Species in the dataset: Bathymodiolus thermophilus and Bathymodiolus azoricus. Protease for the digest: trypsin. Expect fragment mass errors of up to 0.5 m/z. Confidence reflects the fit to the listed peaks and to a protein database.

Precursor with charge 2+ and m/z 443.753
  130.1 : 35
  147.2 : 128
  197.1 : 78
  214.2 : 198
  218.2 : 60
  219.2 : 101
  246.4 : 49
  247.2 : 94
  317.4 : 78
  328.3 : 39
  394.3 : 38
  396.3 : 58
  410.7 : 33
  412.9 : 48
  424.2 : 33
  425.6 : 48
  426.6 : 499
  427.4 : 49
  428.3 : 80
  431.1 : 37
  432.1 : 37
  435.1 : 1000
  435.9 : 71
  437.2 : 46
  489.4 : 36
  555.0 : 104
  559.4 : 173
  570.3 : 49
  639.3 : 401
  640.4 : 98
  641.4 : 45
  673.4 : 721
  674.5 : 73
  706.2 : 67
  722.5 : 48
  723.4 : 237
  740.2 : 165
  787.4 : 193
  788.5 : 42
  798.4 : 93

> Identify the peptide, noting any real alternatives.
VNNLEAVK
ID confidence: almost certain

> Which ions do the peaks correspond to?
mz,ion
147.2,y1
246.4,y2
317.4,y3
559.4,y5
673.4,y6
787.4,y7
394.3,y7 2+
214.2,b2
570.3,b5
740.2,b7
130.1,y1-NH3
428.3,y4-H2O
197.1,b2-NH3
424.2,b4-NH3
722.5,b7-H2O
723.4,b7-NH3
435.1,prec-H2O 2+
674.5,y6 isotope
788.5,y7 isotope

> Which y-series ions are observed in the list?
y1, y2, y3, y5, y6 and y7.

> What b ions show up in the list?
b2, b5 and b7.